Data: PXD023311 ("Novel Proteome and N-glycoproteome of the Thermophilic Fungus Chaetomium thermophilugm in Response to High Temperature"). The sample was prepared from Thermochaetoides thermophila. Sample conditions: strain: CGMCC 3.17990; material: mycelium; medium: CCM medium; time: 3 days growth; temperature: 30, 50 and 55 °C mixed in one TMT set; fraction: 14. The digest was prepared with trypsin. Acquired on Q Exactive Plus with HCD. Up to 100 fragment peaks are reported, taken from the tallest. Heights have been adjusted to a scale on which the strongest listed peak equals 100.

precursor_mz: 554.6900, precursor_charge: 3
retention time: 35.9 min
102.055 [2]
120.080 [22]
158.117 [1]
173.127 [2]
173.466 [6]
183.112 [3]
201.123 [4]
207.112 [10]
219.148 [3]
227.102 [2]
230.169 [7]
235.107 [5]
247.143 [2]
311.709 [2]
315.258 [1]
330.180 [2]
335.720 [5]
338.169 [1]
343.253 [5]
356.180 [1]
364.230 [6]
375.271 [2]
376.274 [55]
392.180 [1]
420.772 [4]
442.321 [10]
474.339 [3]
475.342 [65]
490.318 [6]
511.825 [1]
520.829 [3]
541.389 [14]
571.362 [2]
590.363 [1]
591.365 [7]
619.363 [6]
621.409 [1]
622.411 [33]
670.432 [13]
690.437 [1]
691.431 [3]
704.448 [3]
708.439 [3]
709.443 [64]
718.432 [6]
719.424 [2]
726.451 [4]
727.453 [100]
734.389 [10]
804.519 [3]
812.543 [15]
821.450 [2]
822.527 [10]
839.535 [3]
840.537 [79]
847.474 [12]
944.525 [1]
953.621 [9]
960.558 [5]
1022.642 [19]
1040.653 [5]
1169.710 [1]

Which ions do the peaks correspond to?
102.055 is immonium E, 120.080 is immonium F, 173.127 is internal-LS-CO, 183.112 is internal-LS-H2O, 201.123 is internal-LS, 207.112 is internal-SF-CO, 219.148 is internal-FV-CO, 230.169 is intact tag, 235.107 is internal-SF, 247.143 is internal-FV, 311.709 is y3^2, 315.258 is a1, 343.253 is b1, 376.274 is y1, 442.321 is b2, 475.342 is y2, 541.389 is b3, 622.411 is y3, 670.432 is b4, 691.431 is y4-H2O, 709.443 is y4, 727.453 is b5, 804.519 is y5-H2O, 812.543 is a6, 822.527 is y5, 840.537 is b6, 953.621 is b7, 1022.642 is b8-H2O, 1040.653 is b8, 1169.710 is b9-H2O

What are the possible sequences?
[+229.1629]-IVVEGLLSFVK[+229.1629]
Match confidence: 99%

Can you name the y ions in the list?
y1, y2, y3, y4 and y5.